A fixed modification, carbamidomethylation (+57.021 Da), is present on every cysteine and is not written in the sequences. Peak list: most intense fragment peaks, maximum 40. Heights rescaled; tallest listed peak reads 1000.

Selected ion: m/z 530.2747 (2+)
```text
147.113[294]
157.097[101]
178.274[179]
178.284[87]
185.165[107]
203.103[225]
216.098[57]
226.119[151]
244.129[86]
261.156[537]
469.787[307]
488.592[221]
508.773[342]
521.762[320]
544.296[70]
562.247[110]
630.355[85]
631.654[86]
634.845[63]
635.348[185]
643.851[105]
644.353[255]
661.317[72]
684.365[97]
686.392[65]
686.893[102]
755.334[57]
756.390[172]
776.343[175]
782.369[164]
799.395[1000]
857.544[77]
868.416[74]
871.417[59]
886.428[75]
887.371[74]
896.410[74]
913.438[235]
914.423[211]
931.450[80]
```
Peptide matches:
1) (carb)-LLREEDNK (prob. 85%)
Molecular formula: C43H74N14O17
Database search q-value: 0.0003
Measured neutral mass: 1058.535 Da
Stretches of unproven order: L2-E5
Peak assignments:
- y1, 147.113
- b1, 157.097
- y2-NH3, 244.129
- y2, 261.156
- prec-NH3++, 521.762
- b5, 684.365
- b6-NH3, 782.369
- b6, 799.395
- y7-NH3, 886.428
- b7-NH3, 896.410
- b7, 913.438

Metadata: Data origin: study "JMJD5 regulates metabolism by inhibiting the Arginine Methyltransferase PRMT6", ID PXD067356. The study's record names Homo sapiens and Mus musculus. Conditions of this sample: genotype: JMJD5 catalytically dead mutant. The sample was digested using trypsin. MS2 spectra: HCD, acquired on Orbitrap Fusion Lumos.